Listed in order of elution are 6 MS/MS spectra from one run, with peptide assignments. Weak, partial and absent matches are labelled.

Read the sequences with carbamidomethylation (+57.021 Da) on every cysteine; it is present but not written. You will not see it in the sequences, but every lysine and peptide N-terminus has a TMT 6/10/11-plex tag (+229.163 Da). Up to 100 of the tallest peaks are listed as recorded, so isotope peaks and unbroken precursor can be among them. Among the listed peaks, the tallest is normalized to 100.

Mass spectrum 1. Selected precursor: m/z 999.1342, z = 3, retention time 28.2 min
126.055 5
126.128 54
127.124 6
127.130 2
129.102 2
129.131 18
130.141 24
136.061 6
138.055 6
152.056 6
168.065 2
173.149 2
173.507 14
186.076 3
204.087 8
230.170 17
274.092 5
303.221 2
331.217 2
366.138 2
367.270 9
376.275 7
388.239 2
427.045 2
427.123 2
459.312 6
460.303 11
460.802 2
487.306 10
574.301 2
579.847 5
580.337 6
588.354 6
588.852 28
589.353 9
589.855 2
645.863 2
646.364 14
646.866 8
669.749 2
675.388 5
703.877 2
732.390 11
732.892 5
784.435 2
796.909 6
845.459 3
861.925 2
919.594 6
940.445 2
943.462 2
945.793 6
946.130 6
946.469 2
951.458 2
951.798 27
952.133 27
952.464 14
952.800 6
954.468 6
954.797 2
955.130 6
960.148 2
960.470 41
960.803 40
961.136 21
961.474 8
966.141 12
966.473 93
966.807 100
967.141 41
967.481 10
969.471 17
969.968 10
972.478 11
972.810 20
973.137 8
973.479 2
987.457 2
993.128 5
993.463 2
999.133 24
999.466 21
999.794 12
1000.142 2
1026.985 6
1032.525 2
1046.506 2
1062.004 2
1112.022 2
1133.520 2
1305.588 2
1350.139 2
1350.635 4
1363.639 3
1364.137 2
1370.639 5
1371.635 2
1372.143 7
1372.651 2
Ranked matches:
1) TGVTSTS(ph)DSEEEGDDQEGEKK	75%
2) TGVTST(ph)SDSEEEGDDQEGEKK	25%
Organism: Homo sapiens
Assigned peaks (first sequence): 126.13 [tag reporter], 127.12 [tag reporter], 127.13 [tag reporter], 129.13 [tag reporter], 130.14 [tag reporter], 230.17 [intact tag], 303.22 [a1], 331.22 [b1], 367.27 [y2²⁺], 376.28 [y1], 388.24 [b2], 459.31 [a3], 460.30 [y4²⁺], 460.80 [y4²⁺ isotope], 487.31 [b3], 579.85 [y6-H2O²⁺], 580.34 [y6-NH3²⁺], 588.35 [b4], 588.85 [y6²⁺], 589.35 [y6²⁺ isotope], 589.86 [y6²⁺ 2nd isotope], 646.36 [y7²⁺], 646.87 [y7²⁺ isotope], 675.39 [b5], 703.88 [y8²⁺], 732.39 [y9²⁺], 732.89 [y9²⁺ isotope], 796.91 [y10²⁺], 845.46 [b7-H3PO4], 919.59 [y4], 966.47 [prec-H3PO4³⁺], 966.81 [prec-H3PO4³⁺ isotope], 967.14 [prec-H3PO4³⁺ 2nd isotope], 967.48 [prec-H3PO4³⁺ 3rd isotope], 969.47 [y13²⁺], 969.97 [y13²⁺ isotope], 993.13 [prec-H2O³⁺], 993.46 [prec-H2O³⁺ isotope], 999.13 [prec³⁺], 999.47 [prec³⁺ isotope], 999.79 [prec³⁺ 2nd isotope], 1026.99 [y14²⁺], 1112.02 [y16-H3PO4²⁺], 1305.59 [b11-H3PO4]

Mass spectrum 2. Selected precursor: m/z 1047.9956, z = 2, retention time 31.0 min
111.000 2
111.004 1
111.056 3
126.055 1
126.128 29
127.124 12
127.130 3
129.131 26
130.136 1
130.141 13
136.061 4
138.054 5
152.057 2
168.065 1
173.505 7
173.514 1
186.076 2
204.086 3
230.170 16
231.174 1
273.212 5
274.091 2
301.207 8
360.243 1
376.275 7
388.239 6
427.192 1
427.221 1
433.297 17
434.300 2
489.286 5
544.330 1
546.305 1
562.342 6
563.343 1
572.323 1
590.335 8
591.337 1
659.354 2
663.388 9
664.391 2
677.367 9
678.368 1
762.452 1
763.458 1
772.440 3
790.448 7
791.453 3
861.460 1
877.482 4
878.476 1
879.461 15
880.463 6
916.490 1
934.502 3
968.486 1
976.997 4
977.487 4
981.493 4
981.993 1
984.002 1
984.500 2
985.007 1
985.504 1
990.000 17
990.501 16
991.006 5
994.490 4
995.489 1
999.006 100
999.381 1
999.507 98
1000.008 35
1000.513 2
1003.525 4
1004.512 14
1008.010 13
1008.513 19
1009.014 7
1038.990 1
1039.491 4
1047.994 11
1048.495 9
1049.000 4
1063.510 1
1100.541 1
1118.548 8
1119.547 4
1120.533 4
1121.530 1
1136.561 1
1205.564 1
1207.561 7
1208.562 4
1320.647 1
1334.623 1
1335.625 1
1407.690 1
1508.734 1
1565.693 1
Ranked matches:
1) ASTTSLSGS(ph)DSETEGK	99%
Calculated monoisotopic mass: 2093.9771 Da | Bonds covered: 14 of 15 | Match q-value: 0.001 | Organism: Homo sapiens | Order not shown by the fragments: S11-E12
Assigned peaks: 126.13 [tag reporter], 127.12 [tag reporter], 127.13 [tag reporter], 129.13 [tag reporter], 130.14 [tag reporter], 130.14 [tag reporter], 230.17 [intact tag], 231.17 [intact tag isotope], 273.21 [a1], 301.21 [b1], 360.24 [a2], 376.28 [y1], 388.24 [b2], 433.30 [y2], 434.30 [y2 isotope], 489.29 [b3], 544.33 [y3-H2O], 562.34 [y3], 563.34 [y3 isotope], 572.32 [b4-H2O], 590.34 [b4], 591.34 [b4 isotope], 659.35 [b5-H2O], 663.39 [y4], 664.39 [y4 isotope], 677.37 [b5], 678.37 [b5 isotope], 762.45 [a6], 763.46 [a6 isotope], 772.44 [b6-H2O], 790.45 [b6], 791.45 [b6 isotope], 877.48 [b7], 879.46 [y6], 880.46 [y6 isotope], 916.49 [b8-H2O], 934.50 [b8], 994.49 [y7], 995.49 [y7 isotope], 999.01 [prec-H3PO4²⁺], 999.51 [prec-H3PO4²⁺ isotope], 1000.01 [prec-H3PO4²⁺ 2nd isotope], 1000.51 [prec-H3PO4²⁺ 3rd isotope], 1003.53 [b9-H3PO4], 1038.99 [prec-H2O²⁺], 1039.49 [prec-NH3²⁺], 1047.99 [prec²⁺], 1048.50 [prec²⁺ isotope], 1049.00 [prec²⁺ 2nd isotope], 1063.51 [y8-H3PO4], 1118.55 [b10-H3PO4], 1119.55 [b10-H3PO4 isotope], 1120.53 [y9-H3PO4], 1121.53 [y9-H3PO4 isotope], 1207.56 [y10-H3PO4], 1208.56 [y10-H3PO4 isotope], 1320.65 [y11-H3PO4], 1334.62 [b12-H3PO4], 1335.63 [b12-H3PO4 isotope], 1407.69 [y12-H3PO4], 1508.73 [y13-H3PO4]

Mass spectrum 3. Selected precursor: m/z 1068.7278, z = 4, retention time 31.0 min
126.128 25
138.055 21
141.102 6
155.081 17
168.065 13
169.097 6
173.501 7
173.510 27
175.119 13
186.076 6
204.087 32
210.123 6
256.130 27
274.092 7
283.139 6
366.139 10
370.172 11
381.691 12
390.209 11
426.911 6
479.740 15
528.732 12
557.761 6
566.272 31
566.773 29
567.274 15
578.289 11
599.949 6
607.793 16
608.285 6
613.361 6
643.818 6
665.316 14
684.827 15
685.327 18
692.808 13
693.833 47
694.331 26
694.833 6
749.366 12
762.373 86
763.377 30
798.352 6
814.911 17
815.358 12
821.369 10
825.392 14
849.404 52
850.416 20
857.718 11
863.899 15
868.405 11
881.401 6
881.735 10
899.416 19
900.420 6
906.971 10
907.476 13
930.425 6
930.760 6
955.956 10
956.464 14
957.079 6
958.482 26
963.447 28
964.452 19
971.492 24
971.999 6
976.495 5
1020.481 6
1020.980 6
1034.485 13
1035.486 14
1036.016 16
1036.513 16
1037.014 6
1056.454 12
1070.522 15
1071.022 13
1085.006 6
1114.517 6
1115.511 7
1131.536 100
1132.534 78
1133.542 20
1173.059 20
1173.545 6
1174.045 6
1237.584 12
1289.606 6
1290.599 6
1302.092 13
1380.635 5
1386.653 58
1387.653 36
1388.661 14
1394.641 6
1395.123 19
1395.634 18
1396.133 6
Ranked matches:
1) T(ph)RGSETDGRDQTIALEECNQEGEPGTPANSPSSTSQR	55%
2) TRGS(ph)ETDGRDQTIALEECNQEGEPGTPANSPSSTSQR	35%
3) TRGSET(ph)DGRDQTIALEECNQEGEPGTPANSPSSTSQR	5%
Organism: Homo sapiens
Assigned peaks (first sequence): 126.13 [tag reporter], 141.10 [internal PA-CO], 155.08 [internal PG], 169.10 [internal PA], 175.12 [y1], 256.13 [internal PGT], 283.14 [internal PAN], 370.17 [internal PANS], 381.69 [y7²⁺], 390.21 [y3], 479.74 [b7-H3PO4²⁺], 528.73 [b7²⁺], 557.76 [y11-NH3²⁺], 566.27 [y11²⁺], 566.77 [y11²⁺ isotope], 567.27 [y11²⁺ 2nd isotope], 578.29 [y5], 599.95 [b14³⁺], 607.79 [y12-H2O²⁺], 608.29 [y12-NH3²⁺], 613.36 [b4-H3PO4], 643.82 [b10-H3PO4²⁺], 665.32 [y6], 684.83 [y14-H2O²⁺], 685.33 [y14-H2O²⁺ isotope], 692.81 [b10²⁺], 693.83 [y14²⁺], 694.33 [y14²⁺ isotope], 694.83 [y14²⁺ 2nd isotope], 762.37 [y7], 763.38 [y7 isotope], 798.35 [b12-H2O²⁺], 814.91 [b13-H3PO4²⁺], 849.40 [y8], 857.72 [b20³⁺], 863.90 [b13²⁺], 899.42 [b14²⁺], 906.97 [b15-H3PO4²⁺], 907.48 [b15-H3PO4²⁺ isotope], 955.96 [b15²⁺], 956.46 [b15²⁺ isotope], 958.48 [b7-H3PO4], 963.45 [y9], 964.45 [y9 isotope], 971.49 [b16-H3PO4²⁺], 972.00 [b16-H3PO4²⁺ isotope], 1020.48 [b16²⁺], 1020.98 [b16²⁺ isotope], 1034.49 [y10], 1035.49 [y10 isotope], 1036.02 [b17-H3PO4²⁺], 1036.51 [b17-H3PO4²⁺ isotope], 1037.01 [b17-H3PO4²⁺ 2nd isotope], 1056.45 [b7], 1085.01 [b17²⁺], 1114.52 [y11-NH3], 1115.51 [y11-NH3 isotope], 1131.54 [y11], 1132.53 [y11 isotope], 1133.54 [y11 2nd isotope], 1173.06 [b19-H3PO4²⁺], 1289.61 [y13], 1290.60 [y13 isotope], 1386.65 [y14], 1387.65 [y14 isotope], 1388.66 [y14 2nd isotope], 1394.64 [b23-H3PO4²⁺]

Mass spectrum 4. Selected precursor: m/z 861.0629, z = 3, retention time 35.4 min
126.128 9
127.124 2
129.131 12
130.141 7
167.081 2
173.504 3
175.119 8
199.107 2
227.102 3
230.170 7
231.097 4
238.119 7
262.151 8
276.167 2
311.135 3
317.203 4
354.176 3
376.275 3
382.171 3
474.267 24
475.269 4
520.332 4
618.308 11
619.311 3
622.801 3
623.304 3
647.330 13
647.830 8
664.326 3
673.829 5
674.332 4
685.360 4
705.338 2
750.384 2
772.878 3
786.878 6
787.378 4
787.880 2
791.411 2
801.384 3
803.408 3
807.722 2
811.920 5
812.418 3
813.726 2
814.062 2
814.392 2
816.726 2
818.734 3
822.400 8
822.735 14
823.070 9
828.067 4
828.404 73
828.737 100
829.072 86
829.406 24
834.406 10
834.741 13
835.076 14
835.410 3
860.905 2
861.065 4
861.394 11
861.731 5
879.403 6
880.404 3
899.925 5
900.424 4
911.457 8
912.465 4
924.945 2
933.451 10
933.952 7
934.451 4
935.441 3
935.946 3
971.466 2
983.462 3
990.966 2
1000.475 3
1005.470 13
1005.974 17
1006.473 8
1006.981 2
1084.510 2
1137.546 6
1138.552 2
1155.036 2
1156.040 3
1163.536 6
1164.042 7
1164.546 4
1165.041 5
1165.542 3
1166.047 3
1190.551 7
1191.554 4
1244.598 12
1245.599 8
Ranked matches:
1) SWDSSSPVDRPEPEAAS(ph)PTTR	99%
Calculated monoisotopic mass: 2580.1696 Da | Bonds covered: 12 of 20 | Organism: Homo sapiens | Order not shown by the fragments: W2-D3, P7-D9, P11-E12, P13-E14, A16-S17, P18-T19
Assigned peaks: 126.13 [tag reporter], 127.12 [tag reporter], 129.13 [tag reporter], 130.14 [tag reporter], 175.12 [y1], 199.11 [internal PT], 227.10 [internal PE], 230.17 [intact tag], 276.17 [y2], 317.20 [b1], 474.27 [y4], 475.27 [y4 isotope], 618.31 [b3], 619.31 [b3 isotope], 647.33 [y12-H3PO4²⁺], 647.83 [y12-H3PO4²⁺ isotope], 673.83 [b10²⁺], 674.33 [b10²⁺ isotope], 685.36 [y7-H3PO4], 705.34 [b4], 786.88 [b12²⁺], 787.38 [b12²⁺ isotope], 787.88 [b12²⁺ 2nd isotope], 828.40 [prec-H3PO4³⁺], 828.74 [prec-H3PO4³⁺ isotope], 829.07 [prec-H3PO4³⁺ 2nd isotope], 829.41 [prec-H3PO4³⁺ 3rd isotope], 861.07 [prec³⁺], 861.39 [prec³⁺ isotope], 861.73 [prec³⁺ 2nd isotope], 879.40 [b6], 880.40 [b6 isotope], 899.93 [b14²⁺], 900.42 [b14²⁺ isotope], 911.46 [y9-H3PO4], 912.47 [y9-H3PO4 isotope], 933.45 [y18-H3PO4²⁺], 933.95 [y18-H3PO4²⁺ isotope], 934.45 [y18-H3PO4²⁺ 2nd isotope], 935.44 [b15²⁺], 935.95 [b15²⁺ isotope], 990.97 [y19-H3PO4²⁺], 1005.47 [b17-H3PO4²⁺], 1005.97 [b17-H3PO4²⁺ isotope], 1006.47 [b17-H3PO4²⁺ 2nd isotope], 1006.98 [b17-H3PO4²⁺ 3rd isotope], 1137.55 [y11-H3PO4], 1138.55 [y11-H3PO4 isotope], 1190.55 [b9], 1191.55 [b9 isotope]

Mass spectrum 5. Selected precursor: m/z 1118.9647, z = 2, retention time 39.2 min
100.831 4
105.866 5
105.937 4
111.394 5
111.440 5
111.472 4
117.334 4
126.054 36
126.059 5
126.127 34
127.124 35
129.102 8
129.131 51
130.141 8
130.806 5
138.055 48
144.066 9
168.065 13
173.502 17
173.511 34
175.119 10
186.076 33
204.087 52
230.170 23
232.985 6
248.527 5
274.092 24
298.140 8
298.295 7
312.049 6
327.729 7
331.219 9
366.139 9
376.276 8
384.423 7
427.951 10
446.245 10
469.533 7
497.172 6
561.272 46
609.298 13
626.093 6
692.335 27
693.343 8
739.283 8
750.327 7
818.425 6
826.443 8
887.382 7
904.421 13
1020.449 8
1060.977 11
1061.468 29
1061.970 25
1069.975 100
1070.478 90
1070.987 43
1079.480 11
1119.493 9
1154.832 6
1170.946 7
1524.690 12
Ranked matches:
1) TDDGCLENTPDT(ph)AEFSR	90%
2) TDDGCLENTPDTAEFS(ph)R	10%
Calculated monoisotopic mass: 2235.9194 Da | Bonds covered: 6 of 16 | Organism: Homo sapiens | Order not shown by the fragments: G4-E7, N8-T12, A13-S16
Assigned peaks (first sequence): 126.13 [tag reporter], 127.12 [tag reporter], 129.13 [tag reporter], 130.14 [tag reporter], 175.12 [y1], 230.17 [intact tag], 331.22 [b1], 446.25 [b2], 561.27 [b3], 609.30 [y5], 692.34 [y6-H3PO4], 693.34 [y6-H3PO4 isotope], 904.42 [y8-H3PO4], 1020.45 [b7], 1069.98 [prec-H3PO4²⁺], 1070.48 [prec-H3PO4²⁺ isotope], 1070.99 [prec-H3PO4²⁺ 2nd isotope]

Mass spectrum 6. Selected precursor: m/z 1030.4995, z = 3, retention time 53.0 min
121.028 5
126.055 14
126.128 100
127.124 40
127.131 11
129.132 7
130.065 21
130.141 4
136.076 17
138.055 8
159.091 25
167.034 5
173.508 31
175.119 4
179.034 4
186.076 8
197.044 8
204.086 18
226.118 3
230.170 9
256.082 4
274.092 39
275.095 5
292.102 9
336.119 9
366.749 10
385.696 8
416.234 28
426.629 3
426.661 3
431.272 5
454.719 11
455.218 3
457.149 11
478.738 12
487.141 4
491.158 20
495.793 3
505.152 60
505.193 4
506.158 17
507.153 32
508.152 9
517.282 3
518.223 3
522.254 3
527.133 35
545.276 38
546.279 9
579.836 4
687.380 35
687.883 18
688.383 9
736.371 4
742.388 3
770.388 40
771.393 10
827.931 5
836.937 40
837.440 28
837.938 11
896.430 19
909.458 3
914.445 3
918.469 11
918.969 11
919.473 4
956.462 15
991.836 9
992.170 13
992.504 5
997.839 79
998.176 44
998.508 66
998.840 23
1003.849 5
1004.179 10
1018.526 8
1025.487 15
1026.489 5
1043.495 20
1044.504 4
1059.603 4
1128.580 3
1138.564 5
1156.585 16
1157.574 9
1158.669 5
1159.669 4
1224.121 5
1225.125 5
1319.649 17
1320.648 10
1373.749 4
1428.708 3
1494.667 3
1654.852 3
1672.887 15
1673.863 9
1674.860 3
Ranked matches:
1) ADEPQWSLYPSDSQVS(ph)EEVKTR	99%
Calculated monoisotopic mass: 3088.4796 Da | Bonds covered: 12 of 21 | Organism: Homo sapiens | Order not shown by the fragments: A1-D2, P4-Q5, P10-D12, S13-S16, V19-T21
Assigned peaks: 126.13 [tag reporter], 127.12 [tag reporter], 127.13 [tag reporter], 129.13 [tag reporter], 130.14 [tag reporter], 136.08 [imm. Y], 159.09 [imm. W], 175.12 [y1], 226.12 [internal PQ], 230.17 [intact tag], 366.75 [y4²⁺], 416.23 [b2], 431.27 [y5²⁺], 495.79 [y6²⁺], 517.28 [a3], 545.28 [b3], 546.28 [b3 isotope], 579.84 [y8-H3PO4²⁺], 687.38 [y10-H3PO4²⁺], 687.88 [y10-H3PO4²⁺ isotope], 688.38 [y10-H3PO4²⁺ 2nd isotope], 736.37 [y10²⁺], 742.39 [a5], 770.39 [b5], 771.39 [b5 isotope], 836.94 [y13-H3PO4²⁺], 837.44 [y13-H3PO4²⁺ isotope], 837.94 [y13-H3PO4²⁺ 2nd isotope], 918.47 [y14-H3PO4²⁺], 918.97 [y14-H3PO4²⁺ isotope], 919.47 [y14-H3PO4²⁺ 2nd isotope], 956.46 [b6], 997.84 [prec-H3PO4³⁺], 998.18 [prec-H3PO4³⁺ isotope], 998.51 [prec-H3PO4³⁺ 2nd isotope], 998.84 [prec-H3PO4³⁺ 3rd isotope], 1018.53 [y16-H3PO4²⁺], 1025.49 [b7-H2O], 1026.49 [b7-H2O isotope], 1043.50 [b7], 1044.50 [b7 isotope], 1059.60 [y7-H3PO4], 1128.58 [a8], 1138.56 [b8-H2O], 1156.59 [b8], 1158.67 [y8-H3PO4], 1159.67 [y8-H3PO4 isotope], 1224.12 [y19-H3PO4²⁺], 1319.65 [b9], 1320.65 [b9 isotope], 1373.75 [y10-H3PO4]

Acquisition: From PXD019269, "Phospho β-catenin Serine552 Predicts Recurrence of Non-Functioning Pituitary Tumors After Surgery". The origin of the sample is Homo sapiens. Phosphoproteomic comparison of non-functioning pituitary neuroendocrine tumours grouped as non-invasive/non-recurrent, invasive and recurrent, aiming to find phosphorylation markers of recurrence after surgery. Tumour lysates were pooled per subgroup, TMT 4-plex labelled, combined, fractionated into 12 fractions and each fraction run in duplicate. Sample conditions: material: pituitary tumour tissue; clinical group: non-functioning pituitary tumour; extract: TiO2 phosphopeptide enrichment; tmt channels: non-invasive/non-recurrent (126), invasive (127, 129), recurrent (130); fraction: bRPLC fraction 9. The proteins were cleaved with trypsin. The measurements used LTQ Orbitrap as the mass spectrometer and HCD for fragmentation.